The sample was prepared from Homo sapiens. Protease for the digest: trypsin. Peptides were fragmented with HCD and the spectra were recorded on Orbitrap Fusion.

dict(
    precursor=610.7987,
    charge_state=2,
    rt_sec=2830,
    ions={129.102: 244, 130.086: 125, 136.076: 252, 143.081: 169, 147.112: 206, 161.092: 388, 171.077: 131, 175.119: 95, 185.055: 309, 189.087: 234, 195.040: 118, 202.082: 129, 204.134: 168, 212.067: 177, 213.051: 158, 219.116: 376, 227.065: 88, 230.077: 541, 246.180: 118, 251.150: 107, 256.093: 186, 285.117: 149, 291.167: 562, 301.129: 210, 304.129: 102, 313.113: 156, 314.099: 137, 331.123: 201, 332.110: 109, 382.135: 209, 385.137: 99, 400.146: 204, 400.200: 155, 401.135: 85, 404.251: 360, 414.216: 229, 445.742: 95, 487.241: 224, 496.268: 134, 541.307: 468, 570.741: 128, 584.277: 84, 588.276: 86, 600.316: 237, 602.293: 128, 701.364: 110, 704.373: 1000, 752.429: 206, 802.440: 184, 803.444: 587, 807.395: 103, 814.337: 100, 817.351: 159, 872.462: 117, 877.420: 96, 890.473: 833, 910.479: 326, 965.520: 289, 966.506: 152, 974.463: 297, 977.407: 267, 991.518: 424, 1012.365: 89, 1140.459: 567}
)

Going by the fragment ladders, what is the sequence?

Precursor (2+) at m/z 610.7987: neutral mass 1219.583 Da.

Beginning at water plus a proton (19.018), read the y ions from the C-terminus:
y1 147.112: +128.094 = K
y2 204.134: +57.022 = G
y3 291.167: +87.033 = S
y4 404.251: +113.084 = L/I
y5 541.307: +137.056 = H
y6 704.373: +163.066 = Y
y7 803.444: +99.071 = V
y8 890.473: +87.029 = S
y9 991.518: +101.045 = T
MH+ - last y ion: 229.07 = a gap consistent with D + N

b ladder, read from the N-terminal end, beginning with a proton (1.007):
b2 230.077: +229.070 = a gap consistent with D + N
b3 331.123: +101.046 = T
b(n) 817.351: +486.228 = an unread stretch

That gives (229.070 Da)TSVYHLSGK; these steps do not settle the rest. Mass does not tell L from I, so L stands for either.

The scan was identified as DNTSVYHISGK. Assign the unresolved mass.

DN accounts for the 229.070 gap (calc. 229.070).
The whole peptide comes to 1219.583 Da, against 1219.583 measured.

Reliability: 99%
Ion assignments: 147.112 is y1 +K; 204.134 is y2 +G; 291.167 is y3 +S; 404.251 is y4 +I; 541.307 is y5 +H; 704.373 is y6 +Y; 803.444 is y7 +V; 890.473 is y8 +S; 445.742 is y8²⁺; 991.518 is y9 +T; 496.268 is y9²⁺; 230.077 is b2 +DN; 331.123 is b3 +T; 817.351 is b7; 129.102 is y1-H2O; 130.086 is y1-NH3; 872.462 is y8-H2O; 212.067 is b2-H2O; 213.051 is b2-NH3; 313.113 is b3-H2O; 314.099 is b3-NH3; 400.146 is b4-H2O; 401.135 is b4-NH3; 202.082 is a2; 602.293 is precursor-NH3²⁺; 161.092 is internal TS-CO; 171.077 is internal TS-H2O; 189.087 is internal TS; 251.150 is internal HI; 301.129 is internal YH; 400.200 is internal VYH; 414.216 is internal YHI; 136.076 is imm(Y)